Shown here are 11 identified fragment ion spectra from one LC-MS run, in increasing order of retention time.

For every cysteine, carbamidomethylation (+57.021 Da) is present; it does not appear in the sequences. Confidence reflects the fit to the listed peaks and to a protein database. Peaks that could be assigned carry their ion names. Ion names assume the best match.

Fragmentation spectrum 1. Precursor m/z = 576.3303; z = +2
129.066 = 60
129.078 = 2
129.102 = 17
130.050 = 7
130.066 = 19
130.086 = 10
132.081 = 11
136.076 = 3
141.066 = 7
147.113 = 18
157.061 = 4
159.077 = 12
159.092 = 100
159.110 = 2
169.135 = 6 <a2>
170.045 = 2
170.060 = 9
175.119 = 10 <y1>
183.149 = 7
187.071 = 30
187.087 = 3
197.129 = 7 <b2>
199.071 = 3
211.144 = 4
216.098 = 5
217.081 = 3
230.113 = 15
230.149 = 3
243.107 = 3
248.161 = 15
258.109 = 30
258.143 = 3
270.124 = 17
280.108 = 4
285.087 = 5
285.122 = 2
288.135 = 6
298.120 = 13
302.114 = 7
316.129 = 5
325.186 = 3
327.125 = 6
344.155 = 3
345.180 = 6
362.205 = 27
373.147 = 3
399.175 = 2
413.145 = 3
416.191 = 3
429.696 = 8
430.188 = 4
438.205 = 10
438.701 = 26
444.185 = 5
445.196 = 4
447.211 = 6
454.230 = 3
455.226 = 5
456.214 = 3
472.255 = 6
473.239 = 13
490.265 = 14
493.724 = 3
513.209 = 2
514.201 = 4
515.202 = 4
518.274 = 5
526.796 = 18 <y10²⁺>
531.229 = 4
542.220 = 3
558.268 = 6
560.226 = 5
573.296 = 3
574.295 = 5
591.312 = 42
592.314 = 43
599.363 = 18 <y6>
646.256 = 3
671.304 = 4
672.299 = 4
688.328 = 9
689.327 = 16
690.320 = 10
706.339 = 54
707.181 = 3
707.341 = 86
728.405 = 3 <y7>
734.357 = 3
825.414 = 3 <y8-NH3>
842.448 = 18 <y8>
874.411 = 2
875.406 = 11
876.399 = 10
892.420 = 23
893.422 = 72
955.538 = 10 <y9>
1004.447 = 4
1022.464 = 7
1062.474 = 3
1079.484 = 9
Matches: {"VPINEPAAGKR": "90%"}
Organism: Bombyx mori
Measured neutral mass: 1150.646 Da
Apparently also in the isolation window: AGEWDTQNTK [z=2] - b2 129.066 | y1 147.113 | y2 248.161 | b3 258.109 | y3 362.205 | b4 444.185 | y4 490.265 | y5 591.312 | y6 706.339 | y7 892.420

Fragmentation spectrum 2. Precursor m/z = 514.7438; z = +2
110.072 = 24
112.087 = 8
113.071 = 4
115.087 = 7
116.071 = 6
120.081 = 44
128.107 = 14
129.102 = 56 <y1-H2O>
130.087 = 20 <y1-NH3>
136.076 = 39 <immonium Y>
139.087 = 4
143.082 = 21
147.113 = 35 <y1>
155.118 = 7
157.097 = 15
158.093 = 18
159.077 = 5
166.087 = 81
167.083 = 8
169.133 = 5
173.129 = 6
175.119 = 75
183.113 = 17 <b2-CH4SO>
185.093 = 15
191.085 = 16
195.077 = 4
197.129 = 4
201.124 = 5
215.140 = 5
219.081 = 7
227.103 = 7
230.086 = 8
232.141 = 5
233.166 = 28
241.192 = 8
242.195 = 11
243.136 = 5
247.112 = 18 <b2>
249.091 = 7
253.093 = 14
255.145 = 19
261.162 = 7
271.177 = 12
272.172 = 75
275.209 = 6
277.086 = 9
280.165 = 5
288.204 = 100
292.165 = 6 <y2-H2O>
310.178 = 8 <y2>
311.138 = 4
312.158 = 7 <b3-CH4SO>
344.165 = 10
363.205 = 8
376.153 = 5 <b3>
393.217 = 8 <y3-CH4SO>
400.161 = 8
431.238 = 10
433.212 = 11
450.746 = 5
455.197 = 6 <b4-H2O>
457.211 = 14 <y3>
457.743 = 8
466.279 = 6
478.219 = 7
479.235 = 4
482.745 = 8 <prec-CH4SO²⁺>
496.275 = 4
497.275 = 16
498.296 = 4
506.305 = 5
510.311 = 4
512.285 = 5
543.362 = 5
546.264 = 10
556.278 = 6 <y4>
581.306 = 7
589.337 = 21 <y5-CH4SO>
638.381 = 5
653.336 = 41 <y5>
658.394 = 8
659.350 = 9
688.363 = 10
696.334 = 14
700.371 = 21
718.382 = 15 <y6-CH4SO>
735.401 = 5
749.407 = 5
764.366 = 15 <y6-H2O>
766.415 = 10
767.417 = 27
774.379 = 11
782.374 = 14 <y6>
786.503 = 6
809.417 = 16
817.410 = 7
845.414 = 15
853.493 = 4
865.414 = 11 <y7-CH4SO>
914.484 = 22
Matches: {"VM[Oxidation]EPVM[Oxidation]YK": "99%"}
Organism: Bombyx mori
Measured neutral mass: 1027.473 Da

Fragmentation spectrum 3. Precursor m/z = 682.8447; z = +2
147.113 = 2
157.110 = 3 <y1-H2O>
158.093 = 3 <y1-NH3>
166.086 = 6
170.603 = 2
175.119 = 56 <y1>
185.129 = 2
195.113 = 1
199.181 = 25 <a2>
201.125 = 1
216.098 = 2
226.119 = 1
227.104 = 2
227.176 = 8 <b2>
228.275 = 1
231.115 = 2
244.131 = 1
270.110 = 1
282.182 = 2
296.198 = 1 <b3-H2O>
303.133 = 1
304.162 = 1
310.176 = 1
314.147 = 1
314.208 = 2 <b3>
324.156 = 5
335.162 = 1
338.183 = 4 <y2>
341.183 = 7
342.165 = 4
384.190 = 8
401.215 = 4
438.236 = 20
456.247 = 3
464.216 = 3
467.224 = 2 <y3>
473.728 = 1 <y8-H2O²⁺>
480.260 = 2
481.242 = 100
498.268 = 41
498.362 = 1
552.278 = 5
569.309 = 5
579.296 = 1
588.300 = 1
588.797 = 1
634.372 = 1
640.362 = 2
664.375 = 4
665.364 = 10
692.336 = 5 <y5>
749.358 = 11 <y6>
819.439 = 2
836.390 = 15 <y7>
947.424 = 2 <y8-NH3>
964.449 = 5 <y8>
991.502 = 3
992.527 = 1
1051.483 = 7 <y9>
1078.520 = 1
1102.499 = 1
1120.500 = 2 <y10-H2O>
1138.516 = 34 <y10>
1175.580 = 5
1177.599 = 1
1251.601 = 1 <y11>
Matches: {"LISSQSGPQEYR": "99%"}
Organism: Bombyx mori
Measured neutral mass: 1363.675 Da

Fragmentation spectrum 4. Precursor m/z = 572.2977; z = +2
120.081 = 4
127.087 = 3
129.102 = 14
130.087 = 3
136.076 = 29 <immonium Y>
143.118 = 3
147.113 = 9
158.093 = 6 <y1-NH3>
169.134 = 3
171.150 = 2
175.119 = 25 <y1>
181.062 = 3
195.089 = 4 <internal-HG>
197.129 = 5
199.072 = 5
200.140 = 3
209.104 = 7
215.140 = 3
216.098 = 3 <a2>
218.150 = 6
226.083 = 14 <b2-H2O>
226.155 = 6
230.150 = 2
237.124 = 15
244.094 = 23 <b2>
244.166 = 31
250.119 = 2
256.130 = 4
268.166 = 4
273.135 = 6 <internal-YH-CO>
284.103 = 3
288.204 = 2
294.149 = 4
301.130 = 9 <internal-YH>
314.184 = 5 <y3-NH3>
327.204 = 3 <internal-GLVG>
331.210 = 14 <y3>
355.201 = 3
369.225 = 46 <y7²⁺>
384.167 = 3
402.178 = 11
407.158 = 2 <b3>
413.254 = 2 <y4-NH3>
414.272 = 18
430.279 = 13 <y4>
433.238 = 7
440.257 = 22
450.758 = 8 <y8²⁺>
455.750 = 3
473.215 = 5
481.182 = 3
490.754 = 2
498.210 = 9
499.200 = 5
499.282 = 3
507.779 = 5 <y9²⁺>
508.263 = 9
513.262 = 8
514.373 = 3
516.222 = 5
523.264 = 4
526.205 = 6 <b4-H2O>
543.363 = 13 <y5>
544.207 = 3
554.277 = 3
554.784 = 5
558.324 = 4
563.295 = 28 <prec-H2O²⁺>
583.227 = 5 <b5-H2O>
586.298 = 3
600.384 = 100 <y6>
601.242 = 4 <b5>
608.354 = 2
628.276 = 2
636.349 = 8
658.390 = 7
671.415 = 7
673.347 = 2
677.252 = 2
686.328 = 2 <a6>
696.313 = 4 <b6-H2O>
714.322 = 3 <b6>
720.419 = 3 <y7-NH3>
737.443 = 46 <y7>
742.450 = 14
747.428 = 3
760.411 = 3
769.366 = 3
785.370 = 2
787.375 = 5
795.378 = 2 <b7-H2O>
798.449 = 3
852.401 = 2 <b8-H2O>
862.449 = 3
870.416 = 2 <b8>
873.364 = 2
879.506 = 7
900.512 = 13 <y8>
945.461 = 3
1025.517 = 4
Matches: {"ENYHGLVGVR": "99%"}
Organism: Bombyx mori
Measured neutral mass: 1142.581 Da

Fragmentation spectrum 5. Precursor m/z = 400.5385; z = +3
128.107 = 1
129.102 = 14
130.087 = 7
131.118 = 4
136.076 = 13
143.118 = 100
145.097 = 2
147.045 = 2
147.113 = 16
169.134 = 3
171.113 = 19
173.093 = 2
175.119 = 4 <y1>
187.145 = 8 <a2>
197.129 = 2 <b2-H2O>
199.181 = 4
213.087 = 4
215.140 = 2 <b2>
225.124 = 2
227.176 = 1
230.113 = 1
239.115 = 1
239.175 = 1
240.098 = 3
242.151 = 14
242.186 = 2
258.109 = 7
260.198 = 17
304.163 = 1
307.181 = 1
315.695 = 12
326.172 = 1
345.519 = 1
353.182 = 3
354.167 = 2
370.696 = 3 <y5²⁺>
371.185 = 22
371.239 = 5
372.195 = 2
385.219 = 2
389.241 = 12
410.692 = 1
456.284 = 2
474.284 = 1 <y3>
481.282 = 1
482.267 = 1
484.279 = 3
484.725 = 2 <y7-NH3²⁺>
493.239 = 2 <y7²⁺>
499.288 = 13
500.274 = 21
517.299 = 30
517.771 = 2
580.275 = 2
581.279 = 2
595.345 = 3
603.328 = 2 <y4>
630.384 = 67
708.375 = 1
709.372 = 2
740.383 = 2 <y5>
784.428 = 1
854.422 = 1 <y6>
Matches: {"TLMNHEWIR": "90%"}
Measured neutral mass: 1198.594 Da

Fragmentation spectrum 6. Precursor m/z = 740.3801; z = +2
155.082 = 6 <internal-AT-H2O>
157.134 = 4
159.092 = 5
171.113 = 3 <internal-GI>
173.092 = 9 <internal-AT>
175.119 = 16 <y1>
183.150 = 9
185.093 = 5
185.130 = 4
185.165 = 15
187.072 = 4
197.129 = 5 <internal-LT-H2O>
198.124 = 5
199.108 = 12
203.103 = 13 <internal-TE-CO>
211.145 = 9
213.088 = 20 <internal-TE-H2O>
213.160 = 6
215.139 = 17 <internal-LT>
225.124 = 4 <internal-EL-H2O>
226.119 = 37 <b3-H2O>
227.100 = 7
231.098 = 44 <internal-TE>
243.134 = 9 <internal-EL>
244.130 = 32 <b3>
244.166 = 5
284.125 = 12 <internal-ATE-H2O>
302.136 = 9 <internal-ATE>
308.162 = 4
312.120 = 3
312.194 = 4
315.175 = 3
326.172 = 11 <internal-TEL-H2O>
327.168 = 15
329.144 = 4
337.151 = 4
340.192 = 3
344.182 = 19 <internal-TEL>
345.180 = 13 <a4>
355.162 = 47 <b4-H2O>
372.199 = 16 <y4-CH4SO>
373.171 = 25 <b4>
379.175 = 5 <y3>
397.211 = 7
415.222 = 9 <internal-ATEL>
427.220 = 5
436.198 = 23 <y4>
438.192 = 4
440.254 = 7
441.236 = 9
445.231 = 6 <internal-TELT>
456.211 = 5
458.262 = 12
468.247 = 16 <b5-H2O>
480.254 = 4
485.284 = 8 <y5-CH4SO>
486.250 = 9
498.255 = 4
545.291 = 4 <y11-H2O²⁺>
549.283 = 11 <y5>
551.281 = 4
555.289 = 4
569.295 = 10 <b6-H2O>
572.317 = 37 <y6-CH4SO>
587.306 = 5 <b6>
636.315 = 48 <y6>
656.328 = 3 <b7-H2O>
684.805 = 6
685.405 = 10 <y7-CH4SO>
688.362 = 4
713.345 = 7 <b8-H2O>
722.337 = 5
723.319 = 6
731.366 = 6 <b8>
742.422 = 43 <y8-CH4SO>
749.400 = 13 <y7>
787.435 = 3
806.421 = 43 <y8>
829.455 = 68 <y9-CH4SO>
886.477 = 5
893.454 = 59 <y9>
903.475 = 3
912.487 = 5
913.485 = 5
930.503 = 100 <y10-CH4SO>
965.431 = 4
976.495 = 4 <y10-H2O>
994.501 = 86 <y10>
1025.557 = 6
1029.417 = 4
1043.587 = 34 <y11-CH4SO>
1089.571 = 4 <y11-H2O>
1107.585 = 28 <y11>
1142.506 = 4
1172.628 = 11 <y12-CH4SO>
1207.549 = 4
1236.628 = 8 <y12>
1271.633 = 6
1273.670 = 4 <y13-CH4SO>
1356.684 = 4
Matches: {"AATELTSGISLGGM[Oxidation]R": "99%"}
Organism: Bombyx mori
Measured neutral mass: 1478.746 Da

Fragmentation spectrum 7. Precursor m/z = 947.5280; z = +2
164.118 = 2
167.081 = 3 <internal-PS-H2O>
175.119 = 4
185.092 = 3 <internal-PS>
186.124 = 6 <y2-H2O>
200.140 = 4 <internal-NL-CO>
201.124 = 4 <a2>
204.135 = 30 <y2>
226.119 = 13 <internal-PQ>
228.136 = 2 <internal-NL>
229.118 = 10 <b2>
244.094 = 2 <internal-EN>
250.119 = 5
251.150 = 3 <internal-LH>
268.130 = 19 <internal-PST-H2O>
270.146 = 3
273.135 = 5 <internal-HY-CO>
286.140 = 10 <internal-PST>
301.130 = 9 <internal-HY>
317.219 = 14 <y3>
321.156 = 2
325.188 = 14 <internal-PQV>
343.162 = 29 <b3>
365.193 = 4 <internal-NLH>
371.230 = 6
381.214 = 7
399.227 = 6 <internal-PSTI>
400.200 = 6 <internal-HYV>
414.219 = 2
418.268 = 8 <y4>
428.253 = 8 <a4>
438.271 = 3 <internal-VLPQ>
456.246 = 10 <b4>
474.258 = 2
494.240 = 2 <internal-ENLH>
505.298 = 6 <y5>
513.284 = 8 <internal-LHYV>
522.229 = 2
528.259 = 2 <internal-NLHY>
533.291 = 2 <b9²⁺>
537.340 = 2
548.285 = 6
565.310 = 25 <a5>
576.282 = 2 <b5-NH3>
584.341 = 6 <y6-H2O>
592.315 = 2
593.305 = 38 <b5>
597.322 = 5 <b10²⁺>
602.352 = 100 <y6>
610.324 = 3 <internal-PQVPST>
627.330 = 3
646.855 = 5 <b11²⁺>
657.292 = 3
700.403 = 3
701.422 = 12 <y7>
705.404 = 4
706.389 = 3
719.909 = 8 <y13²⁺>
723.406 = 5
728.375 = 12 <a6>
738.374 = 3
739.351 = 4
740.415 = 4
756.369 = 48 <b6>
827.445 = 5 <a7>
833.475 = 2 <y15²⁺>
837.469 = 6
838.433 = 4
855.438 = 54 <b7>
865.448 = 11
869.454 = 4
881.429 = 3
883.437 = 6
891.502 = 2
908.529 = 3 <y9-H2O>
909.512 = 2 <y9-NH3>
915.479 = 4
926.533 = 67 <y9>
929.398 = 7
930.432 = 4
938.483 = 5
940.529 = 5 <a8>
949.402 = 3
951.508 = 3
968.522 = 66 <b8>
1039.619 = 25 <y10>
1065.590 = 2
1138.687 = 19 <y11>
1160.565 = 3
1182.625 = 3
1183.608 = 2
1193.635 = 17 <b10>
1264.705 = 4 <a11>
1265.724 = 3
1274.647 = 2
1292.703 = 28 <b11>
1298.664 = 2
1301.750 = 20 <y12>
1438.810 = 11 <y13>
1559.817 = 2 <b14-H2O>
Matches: {"VENLHYVLPQVPSTIGK": "99%"}
Organism: Bombyx mori
Measured neutral mass: 1893.041 Da

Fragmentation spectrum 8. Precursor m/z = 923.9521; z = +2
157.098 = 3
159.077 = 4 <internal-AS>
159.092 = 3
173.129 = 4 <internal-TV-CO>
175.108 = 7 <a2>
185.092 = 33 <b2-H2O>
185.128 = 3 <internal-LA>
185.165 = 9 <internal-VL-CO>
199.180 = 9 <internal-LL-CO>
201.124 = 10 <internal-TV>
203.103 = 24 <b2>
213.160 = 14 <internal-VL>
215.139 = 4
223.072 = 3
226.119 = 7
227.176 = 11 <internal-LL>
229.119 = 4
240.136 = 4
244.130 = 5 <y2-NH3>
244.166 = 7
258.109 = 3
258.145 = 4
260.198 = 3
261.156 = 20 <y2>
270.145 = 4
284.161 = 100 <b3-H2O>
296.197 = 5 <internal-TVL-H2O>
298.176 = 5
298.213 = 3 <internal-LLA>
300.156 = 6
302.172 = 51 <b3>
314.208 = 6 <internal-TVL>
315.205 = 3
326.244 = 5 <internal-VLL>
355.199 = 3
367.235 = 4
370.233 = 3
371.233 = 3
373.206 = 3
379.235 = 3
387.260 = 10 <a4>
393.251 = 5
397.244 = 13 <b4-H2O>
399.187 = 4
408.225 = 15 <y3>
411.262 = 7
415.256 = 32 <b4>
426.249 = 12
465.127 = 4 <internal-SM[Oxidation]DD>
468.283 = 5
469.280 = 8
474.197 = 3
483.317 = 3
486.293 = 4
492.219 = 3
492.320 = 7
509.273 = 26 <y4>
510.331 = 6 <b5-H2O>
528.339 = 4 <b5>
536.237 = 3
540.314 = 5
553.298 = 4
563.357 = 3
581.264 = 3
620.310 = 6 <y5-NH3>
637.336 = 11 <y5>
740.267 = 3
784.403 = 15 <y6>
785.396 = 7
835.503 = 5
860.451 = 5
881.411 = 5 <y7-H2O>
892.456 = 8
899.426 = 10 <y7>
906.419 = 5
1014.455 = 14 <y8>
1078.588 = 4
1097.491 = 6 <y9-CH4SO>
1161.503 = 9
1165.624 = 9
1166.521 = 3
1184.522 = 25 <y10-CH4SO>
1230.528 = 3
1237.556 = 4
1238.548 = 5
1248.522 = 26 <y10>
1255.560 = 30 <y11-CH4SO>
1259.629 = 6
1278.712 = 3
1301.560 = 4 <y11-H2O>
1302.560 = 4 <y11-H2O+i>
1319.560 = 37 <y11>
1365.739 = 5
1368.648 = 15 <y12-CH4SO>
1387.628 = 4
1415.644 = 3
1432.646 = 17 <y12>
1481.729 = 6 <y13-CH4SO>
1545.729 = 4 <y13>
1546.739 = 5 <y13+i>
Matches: {"TTVLLASM[Oxidation]DDFQTFNK": "99%"}
Organism: Bombyx mori
Measured neutral mass: 1845.890 Da

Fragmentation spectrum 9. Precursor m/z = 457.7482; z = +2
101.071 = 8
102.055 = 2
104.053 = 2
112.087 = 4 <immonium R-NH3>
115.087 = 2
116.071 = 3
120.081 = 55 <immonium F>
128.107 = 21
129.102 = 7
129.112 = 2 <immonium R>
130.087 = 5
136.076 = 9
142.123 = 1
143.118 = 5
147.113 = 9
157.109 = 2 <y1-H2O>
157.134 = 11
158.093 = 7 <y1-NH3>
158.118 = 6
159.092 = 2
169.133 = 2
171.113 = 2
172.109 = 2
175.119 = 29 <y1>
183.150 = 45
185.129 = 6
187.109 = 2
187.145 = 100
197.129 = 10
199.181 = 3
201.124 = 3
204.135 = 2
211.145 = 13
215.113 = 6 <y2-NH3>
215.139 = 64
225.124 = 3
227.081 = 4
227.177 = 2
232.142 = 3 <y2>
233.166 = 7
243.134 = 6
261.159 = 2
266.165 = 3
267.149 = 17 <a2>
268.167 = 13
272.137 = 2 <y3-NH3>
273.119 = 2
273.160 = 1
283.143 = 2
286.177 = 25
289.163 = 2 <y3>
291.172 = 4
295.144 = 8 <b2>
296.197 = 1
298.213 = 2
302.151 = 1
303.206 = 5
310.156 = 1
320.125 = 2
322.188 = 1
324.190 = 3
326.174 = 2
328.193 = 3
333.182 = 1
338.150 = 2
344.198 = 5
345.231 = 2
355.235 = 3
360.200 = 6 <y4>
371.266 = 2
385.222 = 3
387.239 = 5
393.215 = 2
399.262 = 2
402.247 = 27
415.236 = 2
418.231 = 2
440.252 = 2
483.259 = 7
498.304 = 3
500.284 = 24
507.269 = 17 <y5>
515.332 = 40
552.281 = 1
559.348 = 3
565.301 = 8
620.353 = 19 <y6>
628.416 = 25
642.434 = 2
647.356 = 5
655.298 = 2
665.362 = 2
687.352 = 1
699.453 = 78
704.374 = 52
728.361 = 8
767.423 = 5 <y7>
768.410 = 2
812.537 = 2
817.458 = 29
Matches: {"FFIFAGGR": "99%"}
Organism: Bombyx mori
Measured neutral mass: 913.482 Da
Apparently also in the isolation window: TLAILGLGR [z=2] - b2 215.139 | b3 286.177 | b4 399.262 | y4 402.247 | y5 515.332 | y6 628.416 | y7 699.453 | y8 812.537

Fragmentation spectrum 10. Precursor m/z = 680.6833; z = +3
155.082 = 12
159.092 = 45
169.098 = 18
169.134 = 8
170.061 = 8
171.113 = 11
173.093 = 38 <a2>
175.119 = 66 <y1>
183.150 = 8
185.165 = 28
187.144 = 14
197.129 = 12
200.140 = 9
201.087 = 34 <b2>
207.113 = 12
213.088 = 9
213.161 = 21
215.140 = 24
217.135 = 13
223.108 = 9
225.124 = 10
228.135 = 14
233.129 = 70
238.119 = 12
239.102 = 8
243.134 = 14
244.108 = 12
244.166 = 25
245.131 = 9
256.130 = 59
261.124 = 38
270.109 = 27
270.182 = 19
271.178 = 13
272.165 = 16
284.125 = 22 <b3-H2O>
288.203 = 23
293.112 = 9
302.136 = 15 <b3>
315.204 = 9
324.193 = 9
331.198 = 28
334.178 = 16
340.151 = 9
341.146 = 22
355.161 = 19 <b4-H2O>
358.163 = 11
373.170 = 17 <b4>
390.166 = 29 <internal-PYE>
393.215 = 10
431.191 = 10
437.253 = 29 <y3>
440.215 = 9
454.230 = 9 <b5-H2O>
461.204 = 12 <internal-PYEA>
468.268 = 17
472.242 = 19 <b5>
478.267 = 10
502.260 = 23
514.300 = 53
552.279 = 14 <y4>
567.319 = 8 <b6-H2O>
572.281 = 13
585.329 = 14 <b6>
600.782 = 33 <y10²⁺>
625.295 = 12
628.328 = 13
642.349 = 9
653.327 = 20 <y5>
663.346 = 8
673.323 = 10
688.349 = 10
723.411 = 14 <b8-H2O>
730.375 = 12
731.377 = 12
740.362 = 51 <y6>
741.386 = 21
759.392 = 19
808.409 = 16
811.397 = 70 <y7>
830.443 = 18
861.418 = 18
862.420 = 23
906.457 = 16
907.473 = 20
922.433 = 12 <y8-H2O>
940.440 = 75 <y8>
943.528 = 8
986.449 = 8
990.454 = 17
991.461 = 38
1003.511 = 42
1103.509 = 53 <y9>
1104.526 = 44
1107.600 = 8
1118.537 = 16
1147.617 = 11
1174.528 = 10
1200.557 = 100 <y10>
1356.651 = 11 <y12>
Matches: {"AETAVLVGVPYEASTDYVR": "99%"}
Measured neutral mass: 2039.028 Da
Apparently also in the isolation window: LVGFISATPADLR [z=2] - b2 213.161 | b3 270.182 | y2 288.203 | y8 830.443 | y9 943.528 | y11 1147.617

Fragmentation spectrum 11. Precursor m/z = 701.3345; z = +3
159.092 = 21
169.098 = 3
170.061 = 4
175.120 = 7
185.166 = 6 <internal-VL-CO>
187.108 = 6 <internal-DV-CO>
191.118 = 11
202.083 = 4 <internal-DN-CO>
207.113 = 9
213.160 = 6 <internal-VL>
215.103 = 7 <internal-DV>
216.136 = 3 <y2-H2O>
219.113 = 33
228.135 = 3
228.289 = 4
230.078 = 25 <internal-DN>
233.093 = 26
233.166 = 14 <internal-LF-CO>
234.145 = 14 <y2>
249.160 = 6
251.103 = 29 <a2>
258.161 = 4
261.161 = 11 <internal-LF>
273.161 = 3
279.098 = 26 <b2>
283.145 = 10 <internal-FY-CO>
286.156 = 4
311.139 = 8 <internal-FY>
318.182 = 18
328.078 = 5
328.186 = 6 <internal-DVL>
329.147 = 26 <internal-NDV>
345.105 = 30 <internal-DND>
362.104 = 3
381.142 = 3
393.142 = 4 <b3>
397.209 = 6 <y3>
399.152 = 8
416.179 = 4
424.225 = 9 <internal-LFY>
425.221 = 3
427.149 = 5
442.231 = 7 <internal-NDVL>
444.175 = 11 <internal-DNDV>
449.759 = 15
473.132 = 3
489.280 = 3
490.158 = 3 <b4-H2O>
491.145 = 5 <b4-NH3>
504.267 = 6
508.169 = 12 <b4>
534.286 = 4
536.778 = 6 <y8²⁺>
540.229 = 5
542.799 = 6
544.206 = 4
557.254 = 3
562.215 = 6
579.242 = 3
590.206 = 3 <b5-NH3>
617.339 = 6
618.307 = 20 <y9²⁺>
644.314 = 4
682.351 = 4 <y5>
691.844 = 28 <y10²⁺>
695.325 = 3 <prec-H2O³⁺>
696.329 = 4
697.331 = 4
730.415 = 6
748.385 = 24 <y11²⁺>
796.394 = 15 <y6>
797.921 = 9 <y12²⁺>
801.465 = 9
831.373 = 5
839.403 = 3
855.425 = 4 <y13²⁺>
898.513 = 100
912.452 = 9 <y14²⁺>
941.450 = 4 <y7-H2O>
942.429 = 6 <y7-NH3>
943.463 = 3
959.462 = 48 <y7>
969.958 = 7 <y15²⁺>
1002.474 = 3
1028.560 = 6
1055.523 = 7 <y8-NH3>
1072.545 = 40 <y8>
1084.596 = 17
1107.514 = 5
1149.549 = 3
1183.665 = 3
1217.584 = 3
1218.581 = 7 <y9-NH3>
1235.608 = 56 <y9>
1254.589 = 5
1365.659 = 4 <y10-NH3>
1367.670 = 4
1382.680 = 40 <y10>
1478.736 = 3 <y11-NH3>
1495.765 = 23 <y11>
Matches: {"YDNDVLFYIYNREYSK": "99%"}
Measured neutral mass: 2100.982 Da
Apparently also in the isolation window: AFVWPAIQSVQR [z=2] - y1 175.120 | b2 219.113 | b3 318.182 | y4 489.280 | y5 617.339 | y7 801.465 | y8 898.513 | y9 1084.596 | y10 1183.665

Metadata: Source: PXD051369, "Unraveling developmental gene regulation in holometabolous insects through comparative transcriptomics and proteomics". The material is from Bombyx mori. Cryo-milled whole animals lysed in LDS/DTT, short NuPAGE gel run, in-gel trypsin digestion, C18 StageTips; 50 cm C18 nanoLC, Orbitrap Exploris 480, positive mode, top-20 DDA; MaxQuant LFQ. Sample details: material: whole animal; time: pupa, day 3 post-pupation; stage: pupa. The protease here was trypsin. Note that the data were acquired on Orbitrap Exploris 480 with HCD fragmentation.